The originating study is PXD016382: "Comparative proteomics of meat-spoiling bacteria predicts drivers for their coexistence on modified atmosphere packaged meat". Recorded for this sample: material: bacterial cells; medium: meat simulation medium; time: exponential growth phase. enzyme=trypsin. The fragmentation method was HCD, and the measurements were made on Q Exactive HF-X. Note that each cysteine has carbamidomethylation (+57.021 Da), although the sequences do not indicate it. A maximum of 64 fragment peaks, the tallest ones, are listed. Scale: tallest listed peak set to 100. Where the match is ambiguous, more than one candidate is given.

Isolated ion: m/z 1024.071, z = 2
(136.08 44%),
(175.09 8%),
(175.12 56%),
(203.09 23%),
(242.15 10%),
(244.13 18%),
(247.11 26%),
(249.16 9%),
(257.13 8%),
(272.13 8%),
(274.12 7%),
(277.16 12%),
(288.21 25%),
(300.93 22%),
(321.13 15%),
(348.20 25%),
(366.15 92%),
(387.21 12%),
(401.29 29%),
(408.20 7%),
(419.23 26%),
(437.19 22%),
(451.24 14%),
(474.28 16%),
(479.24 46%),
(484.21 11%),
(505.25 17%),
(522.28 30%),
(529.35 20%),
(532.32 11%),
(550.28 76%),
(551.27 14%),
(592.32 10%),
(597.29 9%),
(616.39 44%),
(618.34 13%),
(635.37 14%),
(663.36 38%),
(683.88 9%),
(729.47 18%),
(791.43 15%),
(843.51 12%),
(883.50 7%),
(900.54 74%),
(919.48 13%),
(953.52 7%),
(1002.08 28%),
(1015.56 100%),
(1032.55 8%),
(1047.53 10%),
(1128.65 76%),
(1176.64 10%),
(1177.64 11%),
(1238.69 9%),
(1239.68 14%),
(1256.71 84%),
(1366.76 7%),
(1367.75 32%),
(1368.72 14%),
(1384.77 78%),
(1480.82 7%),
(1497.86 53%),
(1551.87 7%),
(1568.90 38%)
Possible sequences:
#1 AMYLALQQLDGNLSQLIR, 0.99
Modified residues: none
Molecular formula: C90H151N25O27S
Share of listed intensity explained: 79%
Bonds covered: 16 of 17
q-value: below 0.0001
Measured neutral mass: 2046.127 Da
Order taken from the database: A1-M2
Labelled peaks: immonium Y = 136.08, a(2) = 175.09, y(1) = 175.12, b(2) = 203.09, internal-LQ = 242.15, internal-YL-CO = 249.16, internal-QQ = 257.13, internal-YL = 277.16, y(2) = 288.21, internal-YLA = 348.20, b(3) = 366.15, y(3) = 401.29, internal-MYL = 408.20, a(4) = 451.24, b(4) = 479.24, a(5) = 522.28, y(4) = 529.35, b(5) = 550.28, y(5) = 616.39, a(6) = 635.37, b(6) = 663.36, y(12)-H2O++ = 683.88, y(6) = 729.47, b(7) = 791.43, y(7) = 843.51, y(8)-NH3 = 883.50, y(8) = 900.54, b(8) = 919.48, y(9) = 1015.56, y(10) = 1128.65, y(11)-H2O = 1238.69, y(11)-NH3 = 1239.68, y(11) = 1256.71, y(12)-H2O = 1366.76, y(12)-NH3 = 1367.75, y(12) = 1384.77, y(13)-NH3 = 1480.82, y(13) = 1497.86, y(14)-NH3 = 1551.87, y(14) = 1568.90